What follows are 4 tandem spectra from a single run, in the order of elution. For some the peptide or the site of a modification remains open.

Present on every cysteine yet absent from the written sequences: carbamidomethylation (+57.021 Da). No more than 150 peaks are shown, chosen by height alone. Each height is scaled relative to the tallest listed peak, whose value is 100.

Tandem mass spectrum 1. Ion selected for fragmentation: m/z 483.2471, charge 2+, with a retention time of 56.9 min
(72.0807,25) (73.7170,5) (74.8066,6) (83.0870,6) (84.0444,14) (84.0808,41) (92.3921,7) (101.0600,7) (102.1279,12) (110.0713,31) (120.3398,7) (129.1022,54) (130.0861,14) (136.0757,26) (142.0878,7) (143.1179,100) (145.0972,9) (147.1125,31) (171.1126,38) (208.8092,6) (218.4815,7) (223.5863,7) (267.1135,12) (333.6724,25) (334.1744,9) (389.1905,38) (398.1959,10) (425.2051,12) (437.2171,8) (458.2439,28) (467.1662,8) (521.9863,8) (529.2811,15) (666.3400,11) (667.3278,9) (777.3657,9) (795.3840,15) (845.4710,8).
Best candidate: no peptide assigned

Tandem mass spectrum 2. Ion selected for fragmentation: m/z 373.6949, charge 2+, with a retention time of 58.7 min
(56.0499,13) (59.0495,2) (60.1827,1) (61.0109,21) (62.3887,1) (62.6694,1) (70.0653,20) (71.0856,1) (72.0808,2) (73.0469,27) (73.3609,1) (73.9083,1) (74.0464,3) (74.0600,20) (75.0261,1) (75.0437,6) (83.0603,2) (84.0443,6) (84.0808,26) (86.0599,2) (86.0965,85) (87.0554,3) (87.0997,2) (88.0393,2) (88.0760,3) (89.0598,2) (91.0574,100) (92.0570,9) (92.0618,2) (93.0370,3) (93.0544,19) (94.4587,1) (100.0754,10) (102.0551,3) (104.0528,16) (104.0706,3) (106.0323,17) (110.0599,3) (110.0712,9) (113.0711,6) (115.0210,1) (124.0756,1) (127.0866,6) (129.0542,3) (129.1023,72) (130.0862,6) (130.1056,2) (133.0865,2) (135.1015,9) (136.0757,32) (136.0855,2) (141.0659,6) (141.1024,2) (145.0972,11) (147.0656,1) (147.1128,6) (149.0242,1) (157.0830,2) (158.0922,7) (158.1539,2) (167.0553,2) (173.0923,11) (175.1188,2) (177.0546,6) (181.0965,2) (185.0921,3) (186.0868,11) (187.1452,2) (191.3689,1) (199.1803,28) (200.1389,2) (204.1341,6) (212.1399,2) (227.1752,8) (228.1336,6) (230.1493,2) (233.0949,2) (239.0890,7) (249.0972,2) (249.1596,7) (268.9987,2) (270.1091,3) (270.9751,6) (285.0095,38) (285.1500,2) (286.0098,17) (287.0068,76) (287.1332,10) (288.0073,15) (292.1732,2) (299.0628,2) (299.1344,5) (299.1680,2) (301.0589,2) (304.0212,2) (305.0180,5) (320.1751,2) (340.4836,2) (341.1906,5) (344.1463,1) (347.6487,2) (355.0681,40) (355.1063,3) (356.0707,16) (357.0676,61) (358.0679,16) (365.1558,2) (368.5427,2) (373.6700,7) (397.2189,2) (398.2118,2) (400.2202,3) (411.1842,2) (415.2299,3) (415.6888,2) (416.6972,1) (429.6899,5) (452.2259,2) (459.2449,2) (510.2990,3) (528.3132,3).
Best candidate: no confident match

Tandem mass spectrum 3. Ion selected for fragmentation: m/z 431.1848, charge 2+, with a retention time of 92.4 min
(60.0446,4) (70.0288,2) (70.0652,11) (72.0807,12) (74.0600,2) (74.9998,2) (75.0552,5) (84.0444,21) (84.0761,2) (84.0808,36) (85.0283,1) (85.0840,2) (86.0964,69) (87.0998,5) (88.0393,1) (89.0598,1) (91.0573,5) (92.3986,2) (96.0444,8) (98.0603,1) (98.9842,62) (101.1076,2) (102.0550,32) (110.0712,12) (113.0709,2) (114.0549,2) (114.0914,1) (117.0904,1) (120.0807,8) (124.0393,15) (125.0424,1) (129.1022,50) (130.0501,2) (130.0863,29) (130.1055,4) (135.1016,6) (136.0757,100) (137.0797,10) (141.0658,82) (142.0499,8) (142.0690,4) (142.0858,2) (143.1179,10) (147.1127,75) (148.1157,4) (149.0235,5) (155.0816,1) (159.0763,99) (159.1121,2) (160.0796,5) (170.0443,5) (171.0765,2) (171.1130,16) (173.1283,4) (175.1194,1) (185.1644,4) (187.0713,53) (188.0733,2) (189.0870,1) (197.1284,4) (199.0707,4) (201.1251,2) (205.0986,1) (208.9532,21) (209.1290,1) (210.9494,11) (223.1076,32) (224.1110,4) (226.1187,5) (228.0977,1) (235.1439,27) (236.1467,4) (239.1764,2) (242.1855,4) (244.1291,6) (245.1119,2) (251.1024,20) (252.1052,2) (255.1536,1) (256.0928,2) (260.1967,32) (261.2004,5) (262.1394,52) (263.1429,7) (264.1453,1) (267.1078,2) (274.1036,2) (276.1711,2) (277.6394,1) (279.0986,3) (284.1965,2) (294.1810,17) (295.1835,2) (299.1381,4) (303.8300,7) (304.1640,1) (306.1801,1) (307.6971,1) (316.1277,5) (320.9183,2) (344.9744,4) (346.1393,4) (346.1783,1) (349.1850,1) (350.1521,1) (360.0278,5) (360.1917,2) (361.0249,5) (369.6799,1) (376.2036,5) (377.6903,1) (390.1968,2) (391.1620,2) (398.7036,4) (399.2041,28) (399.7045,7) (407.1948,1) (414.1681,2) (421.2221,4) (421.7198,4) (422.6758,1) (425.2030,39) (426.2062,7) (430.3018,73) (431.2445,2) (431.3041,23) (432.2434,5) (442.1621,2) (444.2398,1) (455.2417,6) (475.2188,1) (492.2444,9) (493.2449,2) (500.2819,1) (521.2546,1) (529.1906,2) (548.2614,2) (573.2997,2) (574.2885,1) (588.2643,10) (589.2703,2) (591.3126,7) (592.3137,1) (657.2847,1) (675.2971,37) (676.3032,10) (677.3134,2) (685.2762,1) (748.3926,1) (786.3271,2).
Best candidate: GESYYDK
Conf.: 85%
Next best: another sequence or form - 15%
Monoisotopic mass: 860.3552 Da
Precursor mass error: -0.2 ppm
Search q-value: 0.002
Residues whose order the peaks leave open: G1-E2
Peak identities:
* 136.08 = imm. Y
* 159.08 = a2
* 147.11 = y1
* 187.07 = b2
* 262.14 = y2
* 129.10 = y1-H2O
* 425.20 = y3
* 675.30 = y5
* 84.08 = imm. K-NH3
* 102.06 = imm. E
* 130.09 = y1-NH3
* 84.04 = imm. E-H2O
* 676.30 = y5 iso1
* 588.26 = y4
* 137.08 = imm. Y iso1
* 263.14 = y2 iso1
* 426.21 = y3 iso1
* 244.13 = y2-H2O
* 160.08 = a2 iso1
* 130.11 = y1-H2O iso1
* 148.12 = y1 iso1
* 60.04 = imm. S
* 188.07 = b2 iso1
* 274.10 = b3
* 589.27 = y4 iso1
* 101.11 = imm. K
* 245.11 = y2-NH3
* 256.09 = b3-H2O
* 414.17 = internal SYY
* 442.16 = internal YYD
* 529.19 = internal SYYD
* 85.08 = imm. K-NH3 iso1
* 786.33 = y6-H2O
* 422.68 = prec-NH3++
* 657.28 = y5-H2O
* 88.04 = imm. D
* 264.15 = y2 iso2
* 407.19 = y3-H2O

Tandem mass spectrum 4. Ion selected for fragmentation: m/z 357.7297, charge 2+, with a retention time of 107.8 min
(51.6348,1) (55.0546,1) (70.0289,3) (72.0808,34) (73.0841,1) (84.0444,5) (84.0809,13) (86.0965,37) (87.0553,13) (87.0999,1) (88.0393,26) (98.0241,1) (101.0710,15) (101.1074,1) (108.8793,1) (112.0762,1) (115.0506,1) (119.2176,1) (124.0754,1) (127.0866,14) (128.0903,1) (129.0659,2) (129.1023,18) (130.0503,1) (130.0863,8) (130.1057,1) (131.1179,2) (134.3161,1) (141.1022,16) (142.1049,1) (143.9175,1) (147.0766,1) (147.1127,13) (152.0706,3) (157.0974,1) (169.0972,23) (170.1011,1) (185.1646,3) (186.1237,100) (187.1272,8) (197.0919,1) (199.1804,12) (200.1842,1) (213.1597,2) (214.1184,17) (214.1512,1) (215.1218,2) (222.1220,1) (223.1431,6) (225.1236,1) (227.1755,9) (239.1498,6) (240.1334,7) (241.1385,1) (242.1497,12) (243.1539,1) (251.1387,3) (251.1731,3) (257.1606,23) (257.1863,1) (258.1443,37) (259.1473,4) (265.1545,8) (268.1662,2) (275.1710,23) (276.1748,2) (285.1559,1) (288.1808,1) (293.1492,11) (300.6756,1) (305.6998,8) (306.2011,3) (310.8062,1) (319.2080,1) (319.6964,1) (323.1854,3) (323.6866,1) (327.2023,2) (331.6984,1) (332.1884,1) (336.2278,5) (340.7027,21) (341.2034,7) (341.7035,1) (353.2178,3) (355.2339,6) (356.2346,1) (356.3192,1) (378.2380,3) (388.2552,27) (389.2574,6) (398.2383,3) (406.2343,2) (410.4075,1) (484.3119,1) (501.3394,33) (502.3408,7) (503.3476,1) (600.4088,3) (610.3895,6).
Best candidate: NVLGAIK
Conf.: 55%
Next best: another sequence or form - 45%
Peak identities:
* 186.12 = a2
* 86.10 = imm. L/I
* 72.08 = imm. V
* 501.34 = y5
* 388.26 = y4
* 129.10 = y1-H2O
* 214.12 = b2
* 101.07 = internal GA-CO
* 87.06 = a1
* 147.11 = y1
* 84.08 = imm. K-NH3
* 242.15 = internal LGA
* 187.13 = a2 iso1
* 130.09 = y1-NH3
* 502.34 = y5 iso1
* 389.26 = y4 iso1
* 355.23 = internal LGAI
* 251.17 = y5++
* 600.41 = y6
* 185.16 = internal VL-CO
* 213.16 = internal VL
* 129.07 = internal GA
* 327.20 = b3
* 215.12 = b2 iso1
* 197.09 = b2-NH3
* 73.08 = imm. V iso1
* 503.35 = y5 iso2
* 101.11 = imm. K
* 87.10 = imm. L/I iso1
* 356.23 = internal LGAI iso1
* 484.31 = y5-NH3
* 130.11 = y1-H2O iso1
* 243.15 = internal LGA iso1

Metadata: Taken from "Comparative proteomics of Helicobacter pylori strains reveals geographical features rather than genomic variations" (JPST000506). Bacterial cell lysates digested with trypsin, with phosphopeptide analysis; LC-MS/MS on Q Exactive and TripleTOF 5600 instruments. Experimental condition: organism: Helicobacter pylori. Enzymatic digestion was performed using trypsin.